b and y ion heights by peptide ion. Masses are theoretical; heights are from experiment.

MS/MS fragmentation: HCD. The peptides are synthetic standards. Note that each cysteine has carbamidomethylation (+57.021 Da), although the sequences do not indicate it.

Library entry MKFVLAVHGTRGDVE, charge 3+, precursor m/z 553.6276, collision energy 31
148.06		10 = y1
260.14		15 = b2
407.21		7 = b3
435.71		25 = y8²⁺
463.77		2 = b8²⁺
485.24		7 = y9²⁺
506.28		2 = b4
520.76		9 = y10²⁺
577.30		30 = y11²⁺
626.84		28 = y12²⁺
676.33		4 = y6
690.40		3 = b6
700.37		100 = y13²⁺
706.88		3 = b13²⁺
733.35		25 = y7
756.41		2 = b14²⁺
764.42		20 = y14²⁺
789.47		2 = b7
870.41		24 = y8
969.47		7 = y9
1040.51		6 = y10
1153.60		5 = y11

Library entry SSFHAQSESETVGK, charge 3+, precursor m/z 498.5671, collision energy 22
147.11		1 = y1
175.07		20 = b2
204.13		16 = y2
303.20		7 = y3
310.67		13 = y6²⁺
329.65		13 = b6²⁺
373.17		10 = b7²⁺
375.19		1 = y7²⁺
404.25		22 = y4
418.70		5 = y8²⁺
437.69		25 = b8²⁺
459.20		5 = b4
481.20		9 = b9²⁺
518.25		1 = y10²⁺
530.24		3 = b5
533.29		19 = y5
545.73		3 = b10²⁺
586.78		5 = y11²⁺
596.25		4 = b11²⁺
620.33		100 = y6
658.29		22 = b6
660.31		79 = y12²⁺
703.83		30 = y13²⁺
745.33		15 = b7
749.37		15 = y7
836.40		26 = y8
874.37		10 = b8
961.40		2 = b9
1035.50		4 = y10
1090.44		1 = b10

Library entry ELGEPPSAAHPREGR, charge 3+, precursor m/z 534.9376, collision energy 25
243.13		5 = b2
300.16		2 = b3
429.20		4 = b4
539.28		9 = y10²⁺
587.81		100 = y11²⁺
652.33		2 = y12²⁺
680.84		30 = y13²⁺

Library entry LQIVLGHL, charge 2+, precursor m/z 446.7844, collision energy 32
132.10		5 = y1
242.15		100 = b2
269.16		69 = y2
269.67		4 = y5²⁺
326.18		73 = y3
355.23		10 = b3
381.24		27 = b7²⁺
439.27		70 = y4
454.30		1 = b4
538.33		60 = y5
651.42		72 = y6
761.47		3 = b7
779.48		6 = y7

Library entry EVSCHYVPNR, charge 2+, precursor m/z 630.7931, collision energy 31
175.12		11 = y1
229.12		8 = b2
289.16		3 = y2
316.15		2 = b3
386.21		100 = y3
393.21		33 = y6²⁺
473.22		21 = y7²⁺
485.28		47 = y4
516.74		56 = y8²⁺
566.27		15 = y9²⁺
613.24		14 = b5
648.35		68 = y5
776.30		22 = b6
785.41		46 = y6
875.37		26 = b7
945.44		13 = y7
1032.47		36 = y8

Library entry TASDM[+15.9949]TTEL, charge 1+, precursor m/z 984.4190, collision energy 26
173.09		5 = b2
260.12		3 = b3
261.14		3 = y2
362.19		5 = y3
375.15		19 = b4
463.24		8 = y4
522.19		67 = b5
610.28		27 = y5
623.23		61 = b6
724.28		43 = b7
725.30		11 = y6
812.33		25 = y7
853.32		100 = b8

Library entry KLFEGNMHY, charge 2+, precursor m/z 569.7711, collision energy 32
182.08		16 = y1
242.19		18 = b2
319.14		70 = y2
389.25		5 = b3
450.18		11 = y3
479.23		9 = b8²⁺
564.22		4 = y4
621.24		34 = y5
689.36		7 = b6
750.29		26 = y6
820.40		39 = b7
897.36		100 = y7
1010.44		41 = y8

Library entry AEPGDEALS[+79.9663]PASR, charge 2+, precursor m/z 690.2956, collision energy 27
175.12		1 = y1
201.09		6 = b2
262.15		2 = y2
430.24		13 = y4
470.19		3 = b5
590.26		100 = y11²⁺
597.24		7 = y5
710.32		4 = y6
781.36		4 = y7
910.40		2 = y8
1025.43		2 = y9
1179.50		9 = y11

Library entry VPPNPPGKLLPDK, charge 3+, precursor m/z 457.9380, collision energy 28
147.11		10 = y1
197.13		27 = b2
262.14		2 = y2
359.19		31 = y3
434.27		6 = y8²⁺
472.28		10 = y4
482.79		82 = y9²⁺
539.82		12 = y10²⁺
585.36		8 = y5
588.34		100 = y11²⁺
636.87		90 = y12²⁺
770.48		4 = y7
867.53		12 = y8
964.58		57 = y9
1078.63		2 = y10

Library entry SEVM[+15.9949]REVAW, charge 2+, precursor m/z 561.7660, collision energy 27
205.10		69 = y1
217.08		25 = b2
276.13		54 = y2
316.15		4 = b3
374.67		8 = b6²⁺
424.20		8 = b7²⁺
453.73		9 = y7²⁺
459.72		7 = b8²⁺
463.19		2 = b4
619.29		2 = b5
660.35		7 = y5
748.33		14 = b6
807.38		17 = y6
847.40		68 = b7
906.45		26 = y7
918.43		100 = b8

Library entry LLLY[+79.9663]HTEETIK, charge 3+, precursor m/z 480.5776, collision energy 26
147.11		5 = y1
227.18		10 = b2
260.20		1 = y2
361.24		2 = y3
429.22		3 = y7²⁺
490.29		2 = y4
550.74		13 = y8²⁺
607.28		100 = y9²⁺
619.33		2 = y5
663.82		51 = y10²⁺
720.38		4 = y6
857.44		5 = y7
1100.47		2 = y8

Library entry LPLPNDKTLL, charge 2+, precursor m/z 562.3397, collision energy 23
132.10		9 = y1
211.14		42 = b2
245.19		13 = y2
324.23		41 = b3
346.23		2 = y3
400.73		12 = y7²⁺
421.28		2 = b4
440.25		8 = b8²⁺
457.27		26 = y8²⁺
474.33		3 = y4
496.79		56 = b9²⁺
505.80		69 = y9²⁺
535.32		1 = b5
589.36		1 = y5
650.35		4 = b6
703.40		3 = y6
778.45		11 = b7
800.45		100 = y7
879.49		12 = b8
913.54		26 = y8
992.58		12 = b9
1010.59		7 = y9